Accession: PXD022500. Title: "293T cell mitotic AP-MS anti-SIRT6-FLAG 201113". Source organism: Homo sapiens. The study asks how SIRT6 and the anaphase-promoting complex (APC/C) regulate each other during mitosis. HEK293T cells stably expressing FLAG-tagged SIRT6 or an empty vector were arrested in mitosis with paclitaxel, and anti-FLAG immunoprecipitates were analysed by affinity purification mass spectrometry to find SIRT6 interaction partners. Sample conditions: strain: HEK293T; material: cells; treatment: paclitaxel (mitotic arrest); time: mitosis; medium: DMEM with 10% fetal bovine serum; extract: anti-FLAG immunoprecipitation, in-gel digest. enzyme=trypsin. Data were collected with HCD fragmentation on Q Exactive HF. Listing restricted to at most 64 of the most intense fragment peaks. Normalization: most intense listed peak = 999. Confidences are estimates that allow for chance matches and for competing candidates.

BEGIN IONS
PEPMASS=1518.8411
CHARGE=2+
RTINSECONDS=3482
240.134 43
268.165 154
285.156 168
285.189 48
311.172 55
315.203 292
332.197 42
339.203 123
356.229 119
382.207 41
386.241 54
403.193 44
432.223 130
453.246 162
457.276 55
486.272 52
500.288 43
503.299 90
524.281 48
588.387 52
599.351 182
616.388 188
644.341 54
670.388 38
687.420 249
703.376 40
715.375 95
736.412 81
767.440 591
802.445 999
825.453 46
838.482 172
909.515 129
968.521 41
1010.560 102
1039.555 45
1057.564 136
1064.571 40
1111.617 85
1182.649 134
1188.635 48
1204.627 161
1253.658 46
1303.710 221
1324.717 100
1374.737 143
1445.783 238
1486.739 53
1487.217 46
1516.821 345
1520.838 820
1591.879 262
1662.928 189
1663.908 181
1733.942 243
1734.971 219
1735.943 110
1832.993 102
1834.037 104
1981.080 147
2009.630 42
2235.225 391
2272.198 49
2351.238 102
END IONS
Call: [Carbamidomethyl]-VKAFLADPSAFVAAAPVAAATTAAPAAAAAPAK (0.70)
Observed mass: 3035.668 Da
Peak labels:
240.134: internal AAP
268.165: b2-NH3
285.156: internal AAAA
285.189: b2
311.172: internal AAAP
315.203: y3
332.197: internal AFL
339.203: b3-NH3
356.229: b3
382.207: internal PAAAA
386.241: y4
453.246: internal PAAAAA
457.276: y5
486.272: b4-NH3
503.299: b4
588.387: a5
599.351: y7
616.388: b5
670.388: y8
687.420: b6
767.440: y9
802.445: b7
838.482: y10
909.515: y11
968.521: b9-H2O
1010.560: y12
1039.555: b10-H2O
1057.564: b10
1064.571: b22²⁺
1111.617: y13
1182.649: y14
1204.627: b11
1303.710: b12
1324.717: y16
1374.737: b13
1445.783: b14
1516.821: b15
1520.838: y18
1591.879: y19
1662.928: y20
1733.942: y21
1832.993: y22
2235.225: y26